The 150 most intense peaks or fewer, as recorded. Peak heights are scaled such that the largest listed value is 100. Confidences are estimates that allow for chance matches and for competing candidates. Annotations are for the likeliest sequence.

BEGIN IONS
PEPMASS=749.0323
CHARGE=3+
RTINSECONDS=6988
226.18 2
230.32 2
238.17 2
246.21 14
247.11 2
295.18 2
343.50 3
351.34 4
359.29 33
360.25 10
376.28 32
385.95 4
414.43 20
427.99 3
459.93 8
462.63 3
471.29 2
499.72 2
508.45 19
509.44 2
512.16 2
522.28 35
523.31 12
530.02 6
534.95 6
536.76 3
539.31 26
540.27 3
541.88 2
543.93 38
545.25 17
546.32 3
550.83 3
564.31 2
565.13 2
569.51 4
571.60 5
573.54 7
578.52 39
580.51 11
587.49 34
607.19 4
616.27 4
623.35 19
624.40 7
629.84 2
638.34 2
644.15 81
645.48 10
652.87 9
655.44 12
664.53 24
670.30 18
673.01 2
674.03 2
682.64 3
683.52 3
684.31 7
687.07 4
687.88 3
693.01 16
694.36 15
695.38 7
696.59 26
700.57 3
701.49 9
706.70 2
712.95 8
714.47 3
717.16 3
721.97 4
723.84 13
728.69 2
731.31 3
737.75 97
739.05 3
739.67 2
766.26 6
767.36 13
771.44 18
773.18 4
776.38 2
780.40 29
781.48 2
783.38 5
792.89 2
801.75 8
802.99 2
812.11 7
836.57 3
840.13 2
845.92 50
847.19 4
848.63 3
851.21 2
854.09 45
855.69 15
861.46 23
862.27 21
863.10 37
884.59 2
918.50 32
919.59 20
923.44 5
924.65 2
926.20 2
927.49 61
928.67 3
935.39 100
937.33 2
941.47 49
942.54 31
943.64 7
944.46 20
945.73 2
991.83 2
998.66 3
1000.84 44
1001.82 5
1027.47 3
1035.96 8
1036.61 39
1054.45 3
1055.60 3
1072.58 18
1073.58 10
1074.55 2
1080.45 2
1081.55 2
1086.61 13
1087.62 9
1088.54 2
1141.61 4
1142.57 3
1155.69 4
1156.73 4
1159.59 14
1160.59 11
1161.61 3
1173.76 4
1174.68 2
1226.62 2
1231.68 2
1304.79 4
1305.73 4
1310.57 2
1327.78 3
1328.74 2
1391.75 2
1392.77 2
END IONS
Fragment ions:
ion	m/z
y2	246.21
y3	359.29
y4	522.28
y5	623.35
y6	694.36
y8	941.47
y9	1072.58
y9++	536.76
y10	1159.59
y10++	580.51
y12++	664.53
y13++	693.01
y15++	801.75
b2	414.43
b3	545.25
b5	701.49
b6	861.46
b7	918.50
b8++	508.45
b9	1086.61
b9++	543.93
b10++	587.49
b11	1304.79
b11++	652.87
b12++	696.59
b17++	1000.84
b18++	1035.96
y8-H2O	923.44
y12-H2O++	655.44
b10-H2O++	578.52
b13-H2O++	767.36
y3 isotope	360.25
y4 isotope	523.31
b3 isotope	546.32
y5 isotope	624.40
y6 isotope	695.38
b7 isotope	919.59
y8 isotope	942.54
y9 isotope	1073.58
b9 isotope	1087.62
y10 isotope	1160.59
b11 isotope	1305.73
Top hit: (tmt)-IAMVGC(cam)GPASMSC(cam)ATYLAR
Confidence in the match: almost certain
Could also be: none in contention
Mods: a TMT 6/10/11-plex tag on the N-terminus, carbamidomethylation on C6 and carbamidomethylation on C13
Formula: C91[13C]4H158N25[15N]O28S4
Intensity explained: 43%
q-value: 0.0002
Order not fixed by the main ion series: I1-A2

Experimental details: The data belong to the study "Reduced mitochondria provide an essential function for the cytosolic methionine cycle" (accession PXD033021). The sample was obtained from Paratrimastix pyriformis. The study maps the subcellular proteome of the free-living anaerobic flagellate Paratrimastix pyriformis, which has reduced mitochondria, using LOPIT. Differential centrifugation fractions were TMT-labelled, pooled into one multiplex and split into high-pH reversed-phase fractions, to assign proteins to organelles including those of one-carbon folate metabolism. Sample details: material: cells; tmt channels: differential centrifugation subcellular fractions (LOPIT). Peptides were generated by digestion with trypsin. How were the spectra acquired? On Orbitrap Fusion, using CID. Fragment masses are of low resolution, good to about 0.5 m/z.